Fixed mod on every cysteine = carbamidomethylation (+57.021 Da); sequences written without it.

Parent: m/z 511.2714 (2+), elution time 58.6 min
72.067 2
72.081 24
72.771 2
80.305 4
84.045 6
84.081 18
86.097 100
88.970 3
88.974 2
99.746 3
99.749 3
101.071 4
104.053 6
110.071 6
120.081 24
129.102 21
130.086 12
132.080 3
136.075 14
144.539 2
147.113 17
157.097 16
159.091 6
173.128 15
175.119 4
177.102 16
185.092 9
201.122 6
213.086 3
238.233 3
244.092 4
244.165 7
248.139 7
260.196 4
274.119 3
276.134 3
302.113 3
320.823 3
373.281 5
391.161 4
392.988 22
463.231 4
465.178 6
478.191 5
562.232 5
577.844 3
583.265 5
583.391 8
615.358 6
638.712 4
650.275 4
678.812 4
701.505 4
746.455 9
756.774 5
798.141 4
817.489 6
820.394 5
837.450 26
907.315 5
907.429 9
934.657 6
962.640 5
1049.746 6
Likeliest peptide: SPDWYLLK
ID confidence: 90%
Other contenders: nothing close
Modifications: none
Molecular formula: C50H72N10O13
Calculated mass: 1020.5280 Da
Mass error: +0.2 ppm
Backbone bonds with an ion: 4 of 7
Protein: DUF2013 domain-containing protein (A0A3Q0KL88)
Protein positions: 202-209
Organism: Schistosoma mansoni
Peak annotations:
| m/z | ion |
|---|---|
| 84.081 | imm(K-NH3) |
| 86.097 | imm(L/I) |
| 129.102 | y1-H2O |
| 130.086 | y1-NH3 |
| 136.075 | imm(Y) |
| 147.113 | y1 |
| 157.097 | a2 |
| 159.091 | imm(W) |
| 185.092 | b2 |
| 260.196 | y2 |
| 373.281 | y3 |
| 463.231 | int WYL |
| 465.178 | int DWY |
| 562.232 | int PDWY |
| 837.450 | y6 |

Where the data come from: The material is from Schistosoma mansoni. Conditions of this sample: material: esophageal fragment of adult worm; time: adult, 45 days after mouse infection. Digest: trypsin. The instrument used was Q Exactive HF.